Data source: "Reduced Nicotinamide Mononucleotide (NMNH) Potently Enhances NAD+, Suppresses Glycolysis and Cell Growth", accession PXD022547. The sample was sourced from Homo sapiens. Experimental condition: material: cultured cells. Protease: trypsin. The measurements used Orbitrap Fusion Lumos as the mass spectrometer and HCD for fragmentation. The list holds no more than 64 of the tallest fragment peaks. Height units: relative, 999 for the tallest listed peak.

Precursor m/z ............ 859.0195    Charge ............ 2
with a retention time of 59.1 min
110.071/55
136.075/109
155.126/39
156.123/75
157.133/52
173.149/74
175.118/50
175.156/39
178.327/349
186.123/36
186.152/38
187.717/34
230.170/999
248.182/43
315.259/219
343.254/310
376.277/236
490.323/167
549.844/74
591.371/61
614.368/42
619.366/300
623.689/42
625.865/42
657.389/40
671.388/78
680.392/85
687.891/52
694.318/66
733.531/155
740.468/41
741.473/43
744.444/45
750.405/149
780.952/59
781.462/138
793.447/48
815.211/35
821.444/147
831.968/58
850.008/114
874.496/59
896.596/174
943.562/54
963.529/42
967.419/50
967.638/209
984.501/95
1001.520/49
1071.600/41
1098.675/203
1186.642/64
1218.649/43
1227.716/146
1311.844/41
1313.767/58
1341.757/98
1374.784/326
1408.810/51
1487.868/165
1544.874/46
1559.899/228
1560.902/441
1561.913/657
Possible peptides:
#1 (tmt)-LFEMAYK(tmt)K(tmt)	99%
PTMs: a TMT 6/10/11-plex tag on the N-terminus, a TMT 6/10/11-plex tag on K7 and a TMT 6/10/11-plex tag on K8 | Molecular formula: C73[13C]12H136N13[15N]3O18S | Calculated mass: 1716.0253 Da | Intensity explained: 56% | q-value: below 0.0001 | Precursor neutral mass: 1716.024 Da
Interpreted peaks: 136.075 imm Y, 230.170 whole tag, 315.259 a1, 343.254 b1, 376.277 y1, 490.323 b2, 549.844 y5^2, 591.371 a3, 614.368 y6^2, 619.366 b3, 671.388 b7^2, 687.891 y7^2, 733.531 y2, 750.405 b4, 793.447 a5, 821.444 b5, 850.008 parent-H2O^2, 896.596 y3, 967.638 y4, 984.501 b6, 1098.675 y5, 1227.716 y6, 1313.767 a7, 1341.757 b7, 1374.784 y7